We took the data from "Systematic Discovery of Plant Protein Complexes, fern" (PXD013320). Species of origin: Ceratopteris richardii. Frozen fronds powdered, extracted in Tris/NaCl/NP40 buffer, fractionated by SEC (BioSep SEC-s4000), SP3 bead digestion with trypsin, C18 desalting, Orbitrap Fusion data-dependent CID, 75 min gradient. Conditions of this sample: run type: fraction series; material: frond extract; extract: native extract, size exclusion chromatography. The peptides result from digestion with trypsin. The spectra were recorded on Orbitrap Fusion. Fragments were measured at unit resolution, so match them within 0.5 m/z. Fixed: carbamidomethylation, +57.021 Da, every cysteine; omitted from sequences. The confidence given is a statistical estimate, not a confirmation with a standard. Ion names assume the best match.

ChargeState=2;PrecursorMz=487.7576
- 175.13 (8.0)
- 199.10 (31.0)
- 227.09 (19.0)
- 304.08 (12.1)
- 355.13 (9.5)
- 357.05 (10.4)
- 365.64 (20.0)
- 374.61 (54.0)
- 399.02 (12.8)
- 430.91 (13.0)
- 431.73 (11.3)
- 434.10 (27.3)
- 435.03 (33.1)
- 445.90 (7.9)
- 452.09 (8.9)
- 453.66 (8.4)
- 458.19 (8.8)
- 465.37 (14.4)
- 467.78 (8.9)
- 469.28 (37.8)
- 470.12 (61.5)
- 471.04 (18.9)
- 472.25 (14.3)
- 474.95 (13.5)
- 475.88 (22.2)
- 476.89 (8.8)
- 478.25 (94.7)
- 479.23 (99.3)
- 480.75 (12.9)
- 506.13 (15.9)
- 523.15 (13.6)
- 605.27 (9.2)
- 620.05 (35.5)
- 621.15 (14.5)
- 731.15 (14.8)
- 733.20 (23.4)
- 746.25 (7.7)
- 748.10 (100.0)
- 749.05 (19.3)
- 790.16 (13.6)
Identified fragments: 175.13 y1 +R, 304.08 y2 +E, 435.03 y3 +M, 506.13 y4 +A, 620.05 y5 +N, 748.10 y6 +Q, 374.61 y6 2+, 227.09 b2 +LL, 355.13 b3 +Q, 469.28 b4 +N, 731.15 y6-NH3, 452.09 b4-NH3, 523.15 b5-NH3, 199.10 a2, 621.15 y5 13C, 749.05 y6 13C
Peptide call: LLQNAMER
Conf.: very strong, 99%
Modifications: none | Molecular formula: C40H71N13O13S | Theoretical neutral mass: 973.5015 Da | Precursor error: -0.9 ppm | Bonds covered: 6 of 7 | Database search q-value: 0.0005 | Neutral mass: 973.501 Da | Stretches of unproven order: none